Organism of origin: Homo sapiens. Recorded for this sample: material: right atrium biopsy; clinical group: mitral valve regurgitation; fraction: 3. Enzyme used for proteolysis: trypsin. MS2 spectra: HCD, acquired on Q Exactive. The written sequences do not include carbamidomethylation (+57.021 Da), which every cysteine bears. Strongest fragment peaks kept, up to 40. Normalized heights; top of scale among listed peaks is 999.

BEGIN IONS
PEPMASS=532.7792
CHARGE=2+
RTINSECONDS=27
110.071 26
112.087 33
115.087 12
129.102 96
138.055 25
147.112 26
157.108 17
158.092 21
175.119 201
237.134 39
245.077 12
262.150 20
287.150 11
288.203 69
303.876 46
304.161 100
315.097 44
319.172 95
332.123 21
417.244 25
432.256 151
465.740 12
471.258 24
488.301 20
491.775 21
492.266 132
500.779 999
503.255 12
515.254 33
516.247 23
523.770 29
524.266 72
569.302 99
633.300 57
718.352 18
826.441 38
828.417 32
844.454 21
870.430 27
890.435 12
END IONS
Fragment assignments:
y1 +R 175.119
y2 +E 304.161
y3 +K 432.256
b5 633.300
b7 +KE 890.435
y1-H2O 157.108
y1-NH3 158.092
y7-CH4SO 844.454
b5-CH4SO 569.302
b7-CH4SO 826.441
p-CH4SO++ 500.779
p-H2O++ 523.770
p-NH3++ 524.266
imm. R-NH3 112.087
Peptide: RM(ox)LTDKER
Chance of being right: 90%
PTMs: oxidation on M2 | Molecular formula: C42H77N15O15S | Calculated mass: 1063.5444 Da | Matched intensity: 67% | Bond coverage: 3 of 7 | From protein: Lamin-B1 (LMNB1, P20700) | Position in protein: 337-344 | Measured neutral mass: 1063.544 Da | Order taken from the database: R1-D5